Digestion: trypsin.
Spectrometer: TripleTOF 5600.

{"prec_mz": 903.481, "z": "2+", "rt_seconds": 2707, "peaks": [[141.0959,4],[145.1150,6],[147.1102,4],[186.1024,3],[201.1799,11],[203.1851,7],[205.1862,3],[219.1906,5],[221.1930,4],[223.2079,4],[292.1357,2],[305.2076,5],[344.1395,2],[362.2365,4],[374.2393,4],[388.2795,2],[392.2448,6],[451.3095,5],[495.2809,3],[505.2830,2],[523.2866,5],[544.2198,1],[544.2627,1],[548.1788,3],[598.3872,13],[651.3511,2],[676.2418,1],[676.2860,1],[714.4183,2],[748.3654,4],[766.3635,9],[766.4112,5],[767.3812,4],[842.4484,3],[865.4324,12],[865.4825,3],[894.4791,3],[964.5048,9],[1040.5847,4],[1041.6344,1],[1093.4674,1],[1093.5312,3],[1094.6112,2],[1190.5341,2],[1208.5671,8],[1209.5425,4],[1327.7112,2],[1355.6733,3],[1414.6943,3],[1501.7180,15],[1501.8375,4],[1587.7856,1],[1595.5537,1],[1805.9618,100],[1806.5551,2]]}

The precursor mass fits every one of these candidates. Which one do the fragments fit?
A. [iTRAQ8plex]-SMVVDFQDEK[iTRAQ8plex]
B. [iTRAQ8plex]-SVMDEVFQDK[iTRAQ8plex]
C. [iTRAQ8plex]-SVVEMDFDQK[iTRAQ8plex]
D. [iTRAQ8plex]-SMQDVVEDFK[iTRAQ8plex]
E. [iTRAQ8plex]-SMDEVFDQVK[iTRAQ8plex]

[iTRAQ8plex]-SMQDVVEDFK[iTRAQ8plex], labeled D. In terms of matched b and y ions, the counts are 4 for A, 3 for B, 4 for C, 13 for D and 4 for E.

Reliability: near certain
Fragment annotation: 451.3095: y1 +K[iTRAQ8plex], 598.3872: y2 +F, 842.4484: y4 +ED, 1040.5847: y6 +VV, 1414.6943: y9 +MQD, 392.2448: b1 +[iTRAQ8plex]-S, 523.2866: b2 +M, 651.3511: b3 +Q, 766.3635: b4 +D, 865.4324: b5 +V, 964.5048: b6 +V, 1093.5312: b7 +E, 1208.5671: b8 +D, 505.2830: b2-H2O, 748.3654: b4-H2O, 1190.5341: b8-H2O, 495.2809: a2, 894.4791: precursor-H2O^2, 344.1395: VED internal, 305.2076: intact tag